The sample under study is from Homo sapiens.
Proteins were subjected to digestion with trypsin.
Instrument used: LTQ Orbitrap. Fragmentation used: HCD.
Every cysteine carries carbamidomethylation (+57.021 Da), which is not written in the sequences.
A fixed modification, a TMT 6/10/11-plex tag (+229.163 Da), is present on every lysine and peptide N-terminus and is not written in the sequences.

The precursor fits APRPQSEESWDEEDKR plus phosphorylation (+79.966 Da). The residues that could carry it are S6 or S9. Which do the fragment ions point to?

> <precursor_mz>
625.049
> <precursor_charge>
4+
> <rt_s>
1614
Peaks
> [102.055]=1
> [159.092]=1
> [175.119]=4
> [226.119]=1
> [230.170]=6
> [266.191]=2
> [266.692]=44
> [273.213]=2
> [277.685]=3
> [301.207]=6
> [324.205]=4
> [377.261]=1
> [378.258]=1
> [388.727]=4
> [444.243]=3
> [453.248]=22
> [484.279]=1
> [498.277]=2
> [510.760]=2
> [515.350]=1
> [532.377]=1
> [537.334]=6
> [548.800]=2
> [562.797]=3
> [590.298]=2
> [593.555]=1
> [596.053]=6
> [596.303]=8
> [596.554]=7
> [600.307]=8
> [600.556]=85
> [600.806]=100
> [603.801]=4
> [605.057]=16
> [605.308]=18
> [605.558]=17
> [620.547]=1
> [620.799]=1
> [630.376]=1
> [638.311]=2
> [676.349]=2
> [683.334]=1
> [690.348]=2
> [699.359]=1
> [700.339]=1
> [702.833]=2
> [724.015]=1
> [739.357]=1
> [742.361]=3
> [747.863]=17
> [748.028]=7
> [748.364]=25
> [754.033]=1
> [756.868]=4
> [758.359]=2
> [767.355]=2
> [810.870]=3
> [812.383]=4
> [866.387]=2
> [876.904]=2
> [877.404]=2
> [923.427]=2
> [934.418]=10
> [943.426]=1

Site assignment: S9 (APRPQSEES(+79.97)WDEEDKR). Putting the modification on S9 matches b7++ at 498.277 and b8++ at 562.797; putting it on S6 does not.

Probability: 0.99
Assignments:
102.055 → immonium E
159.092 → immonium W
175.119 → y1
226.119 → internal PQ
230.170 → tag ion
266.692 → y2++
273.213 → a1
277.685 → b3++
301.207 → b1
324.205 → y3++
388.727 → y4++
444.243 → y5-H2O++
453.248 → y5++
498.277 → b7++
510.760 → y6++
515.350 → y2-NH3
532.377 → y2
537.334 → b3-NH3
562.797 → b8++
600.556 → precursor-H3PO4++++
600.806 → precursor-H3PO4++++ iso1
603.801 → y7++
620.547 → precursor-H2O++++
620.799 → precursor-NH3++++
630.376 → y3-NH3
638.311 → y8-H3PO4++
690.348 → b10-H3PO4++
702.833 → y9-H3PO4++
747.863 → b11-H3PO4++
748.364 → b11-H3PO4++ iso1
767.355 → y10-H3PO4++
810.870 → y11-H3PO4++
812.383 → b12-H3PO4++
876.904 → b13-H3PO4++
877.404 → b13-H3PO4++ iso1
923.427 → y13-H3PO4++
934.418 → b14-H3PO4++